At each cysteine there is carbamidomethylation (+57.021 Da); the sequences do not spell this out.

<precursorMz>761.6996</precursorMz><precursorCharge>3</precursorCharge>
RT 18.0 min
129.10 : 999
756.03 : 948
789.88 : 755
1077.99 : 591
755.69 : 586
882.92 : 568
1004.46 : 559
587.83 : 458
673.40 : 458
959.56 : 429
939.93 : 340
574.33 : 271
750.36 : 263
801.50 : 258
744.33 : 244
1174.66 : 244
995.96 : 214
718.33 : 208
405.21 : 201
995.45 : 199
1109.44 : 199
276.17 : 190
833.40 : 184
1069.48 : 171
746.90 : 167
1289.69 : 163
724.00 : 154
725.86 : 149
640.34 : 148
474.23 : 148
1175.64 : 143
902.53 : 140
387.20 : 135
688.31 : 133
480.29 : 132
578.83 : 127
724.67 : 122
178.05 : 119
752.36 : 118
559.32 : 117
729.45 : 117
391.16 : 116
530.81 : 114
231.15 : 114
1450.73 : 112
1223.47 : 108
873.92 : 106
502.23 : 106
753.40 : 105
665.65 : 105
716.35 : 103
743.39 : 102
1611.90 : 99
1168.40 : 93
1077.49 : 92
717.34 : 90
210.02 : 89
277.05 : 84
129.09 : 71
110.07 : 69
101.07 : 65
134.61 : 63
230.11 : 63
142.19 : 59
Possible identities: unknown
Neutral mass: 2282.077 Da

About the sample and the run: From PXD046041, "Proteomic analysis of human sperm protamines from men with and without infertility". The sample was taken from Homo sapiens. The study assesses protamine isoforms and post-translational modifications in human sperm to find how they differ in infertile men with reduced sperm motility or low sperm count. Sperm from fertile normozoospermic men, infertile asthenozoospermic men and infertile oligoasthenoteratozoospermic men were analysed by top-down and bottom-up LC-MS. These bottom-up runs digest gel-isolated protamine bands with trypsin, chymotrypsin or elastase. The sample: material: sperm; extract: acid-extracted protamines, gel bands of protamine 1 and 2. Protease for the digest: chymotrypsin. The data come from Orbitrap Fusion Lumos.